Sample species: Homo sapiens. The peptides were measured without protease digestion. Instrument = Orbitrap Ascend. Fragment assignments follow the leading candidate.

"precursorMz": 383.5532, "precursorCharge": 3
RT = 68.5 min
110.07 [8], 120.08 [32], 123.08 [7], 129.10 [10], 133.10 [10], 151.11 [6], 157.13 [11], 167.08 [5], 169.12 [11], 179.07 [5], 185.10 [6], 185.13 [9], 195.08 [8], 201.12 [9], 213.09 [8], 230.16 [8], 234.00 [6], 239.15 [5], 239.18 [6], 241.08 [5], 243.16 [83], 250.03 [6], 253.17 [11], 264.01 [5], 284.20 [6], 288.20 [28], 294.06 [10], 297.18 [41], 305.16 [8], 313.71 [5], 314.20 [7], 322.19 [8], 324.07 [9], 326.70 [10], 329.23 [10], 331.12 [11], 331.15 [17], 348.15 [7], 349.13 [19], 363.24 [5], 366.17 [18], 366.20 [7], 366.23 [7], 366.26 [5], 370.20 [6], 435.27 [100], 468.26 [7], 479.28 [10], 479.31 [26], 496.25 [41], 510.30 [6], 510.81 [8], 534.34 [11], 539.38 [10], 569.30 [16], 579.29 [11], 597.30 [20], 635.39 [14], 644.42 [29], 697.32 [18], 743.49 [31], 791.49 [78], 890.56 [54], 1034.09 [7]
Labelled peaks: 322.19 y2 +RF; 435.27 y3 +I; 534.34 y4 +V; 635.39 y5 +T; 791.49 y6 +R; 890.56 y7 +V; 510.30 y8(2+) +E; 305.16 y2-NH3; 241.08 b2-H2O; 496.25 b4-H2O; 597.30 b5-H2O; 120.08 Imm-F
ID: EEVRTVIRF (confidence 0.99)
Modified residues: none
Calculated monoisotopic mass: 1147.6350 Da
Precursor mass error: +2.4 ppm
Matched intensity: 37%
Backbone bonds with an ion: 7 of 8
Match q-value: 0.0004
From protein: ETS domain-containing protein Elk-3 (ELK3, P41970)
Residues: 177-185
Observed mass: 1147.638 Da
Stretches of unproven order: R8-F9